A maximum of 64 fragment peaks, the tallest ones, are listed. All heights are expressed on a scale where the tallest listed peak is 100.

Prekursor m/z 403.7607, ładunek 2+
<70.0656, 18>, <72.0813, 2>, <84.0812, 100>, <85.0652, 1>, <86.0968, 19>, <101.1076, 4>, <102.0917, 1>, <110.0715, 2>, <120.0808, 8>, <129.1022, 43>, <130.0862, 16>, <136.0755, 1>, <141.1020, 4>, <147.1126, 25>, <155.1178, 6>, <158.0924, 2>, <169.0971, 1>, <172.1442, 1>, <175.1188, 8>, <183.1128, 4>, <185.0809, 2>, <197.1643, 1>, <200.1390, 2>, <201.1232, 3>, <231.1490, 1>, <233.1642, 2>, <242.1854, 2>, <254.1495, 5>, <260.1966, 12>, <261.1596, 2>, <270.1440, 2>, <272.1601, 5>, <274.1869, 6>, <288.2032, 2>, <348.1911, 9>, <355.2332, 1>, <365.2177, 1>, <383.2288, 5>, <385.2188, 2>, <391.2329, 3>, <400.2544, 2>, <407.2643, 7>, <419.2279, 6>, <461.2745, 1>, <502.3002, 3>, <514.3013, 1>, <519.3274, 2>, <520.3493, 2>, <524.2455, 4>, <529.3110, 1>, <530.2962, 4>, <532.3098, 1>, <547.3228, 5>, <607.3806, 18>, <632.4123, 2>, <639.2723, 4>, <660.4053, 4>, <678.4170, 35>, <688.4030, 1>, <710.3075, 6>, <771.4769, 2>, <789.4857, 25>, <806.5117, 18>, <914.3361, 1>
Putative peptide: KASLFLK (confidence 0.99)
Elemental formula: C39H67N9O9 | Calculated monoisotopic mass: 805.5062 Da | Matched intensity: 75% | Bonds covered: 6 of 6 | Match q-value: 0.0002 | Protein: Uncharacterized protein (NVIE_028080, A0A060HKP0) | Protein positions: 44-50 | Order taken from the database: none
Ion assignments:
immonium K-NH3 84.0812
immonium L/I 86.0968
a1 101.1076
immonium F 120.0808
y1-H2O 129.1022
y1-NH3 130.0862
y1 147.1126
a2 172.1442
b2-NH3 183.1128
b2 200.1390
y2-H2O 242.1854
internal ASL-H2O 254.1495
y2 260.1966
b3-NH3 270.1440
internal ASL 272.1601
internal SLF 348.1911
b4-NH3 383.2288
b4 400.2544
y3 407.2643
internal ASLF 419.2279
internal SLFL 461.2745
a5 519.3274
y4 520.3493
b5-H2O 529.3110
b5-NH3 530.2962
b5 547.3228
y5 607.3806
a6 632.4123
b6 660.4053
y6 678.4170
parent 806.5117

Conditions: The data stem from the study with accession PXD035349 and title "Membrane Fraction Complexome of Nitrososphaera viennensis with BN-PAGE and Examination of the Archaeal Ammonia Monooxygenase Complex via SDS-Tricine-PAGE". Sampled organism(s): Nitrososphaera viennensis EN76. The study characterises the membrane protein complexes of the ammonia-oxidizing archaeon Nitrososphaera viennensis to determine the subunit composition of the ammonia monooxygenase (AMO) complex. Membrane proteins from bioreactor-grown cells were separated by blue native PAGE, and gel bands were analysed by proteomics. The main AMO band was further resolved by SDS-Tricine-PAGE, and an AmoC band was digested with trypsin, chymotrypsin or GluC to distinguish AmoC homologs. Experimental condition: strain: EN76; material: membrane fraction; medium: freshwater medium with ammonium chloride and pyruvate; setting: continuous bioreactor culture; extract: n-dodecyl-beta-D-maltoside solubilised membrane proteins, gel bands. Peptides were produced with trypsin as the protease. The measurements were made on Q Exactive HF. Peaks come from MaxQuant's processed lists, in which most multiply charged fragments are given as 1+.